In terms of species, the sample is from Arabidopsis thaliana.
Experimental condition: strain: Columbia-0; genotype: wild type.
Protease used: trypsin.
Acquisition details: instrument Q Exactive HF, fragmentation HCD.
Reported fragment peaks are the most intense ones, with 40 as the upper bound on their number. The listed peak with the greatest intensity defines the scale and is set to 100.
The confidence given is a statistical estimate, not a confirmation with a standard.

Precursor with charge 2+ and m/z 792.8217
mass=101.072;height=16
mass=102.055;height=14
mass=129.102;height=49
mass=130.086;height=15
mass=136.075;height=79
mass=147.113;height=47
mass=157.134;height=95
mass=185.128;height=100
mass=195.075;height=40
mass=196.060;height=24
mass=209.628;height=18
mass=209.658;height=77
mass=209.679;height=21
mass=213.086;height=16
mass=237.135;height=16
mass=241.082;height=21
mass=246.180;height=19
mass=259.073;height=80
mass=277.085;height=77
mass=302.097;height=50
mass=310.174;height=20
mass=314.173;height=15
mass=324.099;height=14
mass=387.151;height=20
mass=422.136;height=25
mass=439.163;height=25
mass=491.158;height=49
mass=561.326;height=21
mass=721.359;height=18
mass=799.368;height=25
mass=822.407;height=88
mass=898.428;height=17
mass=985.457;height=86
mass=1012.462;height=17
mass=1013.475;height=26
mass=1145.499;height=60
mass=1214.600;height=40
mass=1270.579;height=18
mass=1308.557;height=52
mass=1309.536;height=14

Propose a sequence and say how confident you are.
{"EM(ox)YC(cam)YTC(cam)SDIVK": "99%"}

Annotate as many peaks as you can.
mz,ion
102.06,a1
129.10,y1-18
130.09,y1-17
136.08,Y immonium
147.11,y1
213.09,b2-64
246.18,y2
259.07,b2-18
277.09,b2
324.10,int YC(cam)
422.14,b3-18
561.33,y5
721.36,y6
822.41,y7
985.46,y8
1145.50,y9
1308.56,y10

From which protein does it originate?
Actin-related protein 3 (ARP3, Q9SAF1), residues 238 to 249 (other genes whose proteins hold it: 1).

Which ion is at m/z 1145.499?
The annotation at m/z 1145.499 is y9, which stands for the last 9 residues (CYTCSDIVK), charge 1+.

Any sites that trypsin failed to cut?
There are none.